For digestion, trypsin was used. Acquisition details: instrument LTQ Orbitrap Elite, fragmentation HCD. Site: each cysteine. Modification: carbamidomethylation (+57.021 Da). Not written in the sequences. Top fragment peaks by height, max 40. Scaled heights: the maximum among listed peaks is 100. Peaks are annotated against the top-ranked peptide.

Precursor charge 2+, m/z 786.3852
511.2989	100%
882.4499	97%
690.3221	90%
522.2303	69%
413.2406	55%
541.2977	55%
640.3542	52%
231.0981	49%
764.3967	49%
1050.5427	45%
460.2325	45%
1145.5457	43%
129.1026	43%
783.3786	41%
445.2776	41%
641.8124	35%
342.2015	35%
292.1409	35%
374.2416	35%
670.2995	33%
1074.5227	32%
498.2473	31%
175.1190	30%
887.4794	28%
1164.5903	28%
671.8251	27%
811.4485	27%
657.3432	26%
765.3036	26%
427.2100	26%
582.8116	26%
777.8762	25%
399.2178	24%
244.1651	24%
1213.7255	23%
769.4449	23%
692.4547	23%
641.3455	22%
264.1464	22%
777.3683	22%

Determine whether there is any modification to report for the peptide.
None to report.

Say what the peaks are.
231.10 (y2); 522.23 (y5); 690.32 (y7); 1074.52 (y11); 641.81 (y13^2); 427.21 (b4); 498.25 (b5); 670.30 (b7); 783.38 (b8); 882.45 (b9); 1050.54 (b11); 399.22 (a4); 777.88 (precursor-NH3^2); 292.14 (PGH internal); 460.23 (PAPGH internal)

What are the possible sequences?
FAAHAGDLVPAPGHPD
Confidence in the match: confident

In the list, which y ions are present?
y2, y5, y7, y11 and y13.

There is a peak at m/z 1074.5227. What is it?
Ion: y11. m/z: 1074.5227. Corresponds to the last 11 residues (GDLVPAPGHPD), charge 1+.

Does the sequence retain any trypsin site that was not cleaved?
Count: 0.

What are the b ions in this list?
b4, b5, b7, b8, b9 and b11.